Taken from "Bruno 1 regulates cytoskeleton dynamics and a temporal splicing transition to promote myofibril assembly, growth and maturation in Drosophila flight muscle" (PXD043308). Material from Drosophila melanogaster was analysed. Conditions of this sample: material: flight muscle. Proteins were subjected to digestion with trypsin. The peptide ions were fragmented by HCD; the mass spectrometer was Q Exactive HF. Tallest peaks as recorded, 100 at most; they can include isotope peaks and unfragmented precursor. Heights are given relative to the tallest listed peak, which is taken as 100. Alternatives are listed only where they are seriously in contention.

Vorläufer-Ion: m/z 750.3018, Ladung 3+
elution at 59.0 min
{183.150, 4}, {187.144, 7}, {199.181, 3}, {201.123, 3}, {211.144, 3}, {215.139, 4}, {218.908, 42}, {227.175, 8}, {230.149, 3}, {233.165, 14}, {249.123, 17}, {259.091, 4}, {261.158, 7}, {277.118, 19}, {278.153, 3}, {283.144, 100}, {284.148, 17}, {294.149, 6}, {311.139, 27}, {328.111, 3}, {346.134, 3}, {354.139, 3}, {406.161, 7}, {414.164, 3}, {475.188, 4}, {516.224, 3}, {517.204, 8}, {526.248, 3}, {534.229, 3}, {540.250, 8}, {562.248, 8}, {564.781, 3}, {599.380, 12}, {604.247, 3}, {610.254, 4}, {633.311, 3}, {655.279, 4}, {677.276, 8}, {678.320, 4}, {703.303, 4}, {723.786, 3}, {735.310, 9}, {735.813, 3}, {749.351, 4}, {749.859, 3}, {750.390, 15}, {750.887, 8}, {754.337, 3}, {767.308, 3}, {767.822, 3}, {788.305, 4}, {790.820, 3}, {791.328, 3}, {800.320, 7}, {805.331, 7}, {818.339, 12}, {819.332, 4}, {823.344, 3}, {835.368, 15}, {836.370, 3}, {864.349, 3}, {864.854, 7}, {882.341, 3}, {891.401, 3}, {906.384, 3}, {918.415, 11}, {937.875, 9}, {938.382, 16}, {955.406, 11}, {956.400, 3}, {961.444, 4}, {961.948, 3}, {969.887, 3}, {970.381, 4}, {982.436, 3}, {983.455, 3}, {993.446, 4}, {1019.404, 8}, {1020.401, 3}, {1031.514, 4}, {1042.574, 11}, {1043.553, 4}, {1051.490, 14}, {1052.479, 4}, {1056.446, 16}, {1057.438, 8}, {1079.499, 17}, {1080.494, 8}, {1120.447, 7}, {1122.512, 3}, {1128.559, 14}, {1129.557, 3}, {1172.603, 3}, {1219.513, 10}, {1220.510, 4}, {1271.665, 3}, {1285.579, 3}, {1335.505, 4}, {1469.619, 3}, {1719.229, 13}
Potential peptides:
* FYFEESYYTHYDM[Oxidation]YM[Oxidation]K (prob. 99%)
Modified residues: oxidation on M13 and oxidation on M15 | Chemical formula: C106H133N19O32S2 | Precursor mass error: +1.3 ppm | Precursor neutral mass: 2247.884 Da | Order not fixed by the main ion series: F1-Y2, F3-E5, Y11-D12, M13-Y14, M15-K16
Marked peaks:
m/z 230.149: y2-CH4SO
m/z 277.118: y2-NH3
m/z 283.144: a2
m/z 284.148: a2+i
m/z 294.149: y2
m/z 311.139: b2
m/z 406.161: internal FEE
m/z 414.164: internal SYY
m/z 517.204: internal THYD
m/z 540.250: y4-CH4SO
m/z 604.247: y4
m/z 655.279: y5-CH4SO
m/z 723.786: y10²⁺
m/z 735.310: y11-CH4SO²⁺
m/z 735.813: y11-CH4SO²⁺+i
m/z 767.308: y11²⁺
m/z 818.339: y6-CH4SO
m/z 823.344: b12²⁺
m/z 882.341: y6
m/z 955.406: y7-CH4SO
m/z 969.887: y14²⁺
m/z 970.381: y14²⁺+i
m/z 1019.404: y7
m/z 1020.401: y7+i
m/z 1056.446: y8-CH4SO
m/z 1120.447: y8
m/z 1219.513: y9-CH4SO
m/z 1220.510: y9-CH4SO+i
m/z 1469.619: y11-CH4SO